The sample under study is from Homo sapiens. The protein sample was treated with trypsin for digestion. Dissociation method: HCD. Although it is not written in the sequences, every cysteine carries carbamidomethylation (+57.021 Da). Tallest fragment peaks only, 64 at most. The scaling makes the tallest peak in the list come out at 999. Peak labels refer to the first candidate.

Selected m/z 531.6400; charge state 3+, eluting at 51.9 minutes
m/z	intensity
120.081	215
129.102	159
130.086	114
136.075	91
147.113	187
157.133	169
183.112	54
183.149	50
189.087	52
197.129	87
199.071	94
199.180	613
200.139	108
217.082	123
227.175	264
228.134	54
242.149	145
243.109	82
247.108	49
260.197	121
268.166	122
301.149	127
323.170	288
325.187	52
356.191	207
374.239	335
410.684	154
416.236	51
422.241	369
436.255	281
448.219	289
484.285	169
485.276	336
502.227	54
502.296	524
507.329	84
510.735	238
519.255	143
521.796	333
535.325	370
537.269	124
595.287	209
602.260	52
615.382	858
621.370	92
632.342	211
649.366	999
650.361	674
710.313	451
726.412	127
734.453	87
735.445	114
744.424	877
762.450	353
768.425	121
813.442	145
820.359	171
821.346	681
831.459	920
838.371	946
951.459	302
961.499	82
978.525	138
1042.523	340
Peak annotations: y1-18 at 129.102 | y1-17 at 130.086 | y1 at 147.113 | a2 at 183.149 | int(SE-28) at 189.087 | int(SE-18) at 199.071 | int(NL-28) at 200.139 | int(SE) at 217.082 | int(NL) at 228.134 | int(IQ) at 242.149 | int(QN) at 243.109 | y2 at 260.197 | b3 at 268.166 | int(PGPA) at 323.170 | int(GPAV) at 325.187 | int(IQN) at 356.191 | y3 at 374.239 | y7(2+) at 416.236 | int(PGPAV) at 422.241 | b5 at 436.255 | y4-18 at 484.285 | y4-17 at 485.276 | y4 at 502.296 | a6 at 507.329 | b6 at 535.325 | y5 at 615.382 | a7 at 621.370 | b7-17 at 632.342 | b7 at 649.366 | y6-18 at 726.412 | a8 at 734.453 | y6 at 744.424 | b8 at 762.450 | y7-18 at 813.442 | y7 at 831.459 | b10-17 at 961.499 | b10 at 978.525
Top hit: LPGPAVNLSEIQNIK (confidence 98%)
Mods: none | Elemental formula: C71H121N19O22 | Calculated mass: 1591.8934 Da | Precursor error: +3.0 ppm | Explained intensity: 57% | Bond coverage: 11 of 14 | Protein match: Small muscular protein (SMPX, Q9UHP9) | Protein positions: 63-77 | Organism: Homo sapiens